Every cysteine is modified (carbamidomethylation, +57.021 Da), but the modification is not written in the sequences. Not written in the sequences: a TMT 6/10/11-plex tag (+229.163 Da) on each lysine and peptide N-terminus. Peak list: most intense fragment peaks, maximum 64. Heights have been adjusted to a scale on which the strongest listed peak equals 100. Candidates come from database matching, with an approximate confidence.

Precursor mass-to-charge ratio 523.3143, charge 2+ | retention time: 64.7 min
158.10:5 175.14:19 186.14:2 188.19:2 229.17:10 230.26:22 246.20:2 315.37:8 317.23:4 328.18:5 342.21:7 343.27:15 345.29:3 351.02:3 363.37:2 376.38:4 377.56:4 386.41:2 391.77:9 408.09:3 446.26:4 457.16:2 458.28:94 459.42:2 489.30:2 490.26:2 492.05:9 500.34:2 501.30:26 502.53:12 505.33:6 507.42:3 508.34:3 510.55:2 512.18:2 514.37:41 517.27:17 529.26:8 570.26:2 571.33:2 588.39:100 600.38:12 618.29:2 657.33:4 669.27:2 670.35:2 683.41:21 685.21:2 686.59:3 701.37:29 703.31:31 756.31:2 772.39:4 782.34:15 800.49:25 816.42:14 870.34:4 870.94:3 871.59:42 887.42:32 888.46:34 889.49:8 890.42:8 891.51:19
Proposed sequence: LDAATVAR (prob. 0.99)
Modified residues: only the fixed ones; Explained intensity: 66%; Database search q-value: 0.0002; Taxon: Paratrimastix pyriformis; Observed mass: 1044.614 Da
Fragment assignments: y1-17 at 158.10 | y1 at 175.14 | y2-17 at 229.17 | y2 at 246.20 | a1 at 315.37 | y3-17 at 328.18 | b1 at 343.27 | y3 at 345.29 | y4 at 446.26 | b2 at 458.28 | b2 isotope at 459.42 | y5-17 at 500.34 | a3 at 501.30 | precursor-18^2+ at 514.37 | y5 at 517.27 | b3 at 529.26 | y6-18 at 570.26 | y6 at 588.39 | b4 at 600.38 | b5-18 at 683.41 | b5 at 701.37 | y7 at 703.31 | b6 at 800.49 | b7 at 871.59

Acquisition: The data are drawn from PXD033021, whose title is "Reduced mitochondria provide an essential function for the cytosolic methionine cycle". Sample source (organism): Paratrimastix pyriformis. Enzymatic digestion was performed using trypsin. The instrument in this experiment was Orbitrap Fusion; ions were fragmented by CID. MS2 resolution: low (0.5 m/z tolerance).